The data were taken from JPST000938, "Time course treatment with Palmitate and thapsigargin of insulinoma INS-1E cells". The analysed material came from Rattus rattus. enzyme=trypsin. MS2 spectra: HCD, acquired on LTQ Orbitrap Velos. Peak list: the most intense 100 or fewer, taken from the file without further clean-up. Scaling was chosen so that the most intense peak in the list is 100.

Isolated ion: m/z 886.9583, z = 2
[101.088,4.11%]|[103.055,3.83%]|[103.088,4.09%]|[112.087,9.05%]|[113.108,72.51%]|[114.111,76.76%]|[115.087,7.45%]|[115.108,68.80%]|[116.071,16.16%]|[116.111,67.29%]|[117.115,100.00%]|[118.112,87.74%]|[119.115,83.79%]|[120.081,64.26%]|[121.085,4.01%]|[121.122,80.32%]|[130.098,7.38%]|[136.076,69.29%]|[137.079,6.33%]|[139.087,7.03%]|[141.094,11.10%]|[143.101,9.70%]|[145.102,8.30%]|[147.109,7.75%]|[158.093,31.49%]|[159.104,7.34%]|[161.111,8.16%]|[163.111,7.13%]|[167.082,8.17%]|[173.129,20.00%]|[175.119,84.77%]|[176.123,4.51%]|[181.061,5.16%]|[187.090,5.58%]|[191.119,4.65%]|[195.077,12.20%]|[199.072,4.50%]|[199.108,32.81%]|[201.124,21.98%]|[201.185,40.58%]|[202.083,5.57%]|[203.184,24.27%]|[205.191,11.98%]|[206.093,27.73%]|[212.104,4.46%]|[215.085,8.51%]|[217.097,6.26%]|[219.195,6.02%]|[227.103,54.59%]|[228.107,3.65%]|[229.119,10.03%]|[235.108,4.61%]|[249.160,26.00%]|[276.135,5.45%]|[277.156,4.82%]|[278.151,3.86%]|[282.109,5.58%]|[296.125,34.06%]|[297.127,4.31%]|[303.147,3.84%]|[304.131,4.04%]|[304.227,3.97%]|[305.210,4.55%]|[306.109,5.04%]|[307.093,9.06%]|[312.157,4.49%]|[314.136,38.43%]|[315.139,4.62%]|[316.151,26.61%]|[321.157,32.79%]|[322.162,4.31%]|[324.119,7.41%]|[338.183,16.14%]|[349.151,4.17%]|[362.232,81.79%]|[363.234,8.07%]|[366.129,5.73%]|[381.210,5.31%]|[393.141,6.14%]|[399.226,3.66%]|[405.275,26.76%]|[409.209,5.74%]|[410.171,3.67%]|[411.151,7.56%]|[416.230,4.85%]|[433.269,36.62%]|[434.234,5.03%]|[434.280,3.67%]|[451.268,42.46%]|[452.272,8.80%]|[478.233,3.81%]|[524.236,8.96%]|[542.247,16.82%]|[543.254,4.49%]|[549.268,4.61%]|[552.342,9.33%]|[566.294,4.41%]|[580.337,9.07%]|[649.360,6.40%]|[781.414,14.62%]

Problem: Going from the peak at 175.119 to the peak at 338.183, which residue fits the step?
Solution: The spacing comes out at 163.064. That corresponds to tyrosine (Y), residue mass 163.063.

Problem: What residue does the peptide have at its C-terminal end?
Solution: The residue is arginine (R).

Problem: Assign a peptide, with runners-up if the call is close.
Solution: [iTRAQ8plex]-GAFSNPESLDLYR (0.99)

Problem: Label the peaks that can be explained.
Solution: imm. R-NH3 112.087 | tag reporter 113.108 | tag reporter 114.111 | tag reporter 115.108 | tag reporter 116.111 | tag reporter 117.115 | tag reporter 118.112 | tag reporter 119.115 | tag reporter 121.122 | imm. Y 136.076 | imm. Y iso1 137.079 | y1-NH3 158.093 | y1 175.119 | y1 iso1 176.123 | int PES-H2O 296.125 | int PES-H2O iso1 297.127 | tag ion 305.210 | int PES 314.136 | int PES iso1 315.139 | int SLD 316.151 | y2-NH3 321.157 | y2-NH3 iso1 322.162 | y2 338.183 | int FSN 349.151 | b1 362.232 | b1 iso1 363.234 | a2 405.275 | b2 433.269 | y3-NH3 434.234 | b2 iso1 434.280 | y3 451.268 | y3 iso1 452.272 | int PESLD 542.247 | int PESLD iso1 543.254 | y4-NH3 549.268 | a3 552.342 | y4 566.294 | b3 580.337 | b4-H2O 649.360 | b5 781.414

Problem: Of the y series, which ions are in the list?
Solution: y1, y2, y3 and y4.

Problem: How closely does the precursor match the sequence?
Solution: A theoretical m/z of 886.9597 puts the error at -1.5 ppm.

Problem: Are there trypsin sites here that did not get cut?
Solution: None present.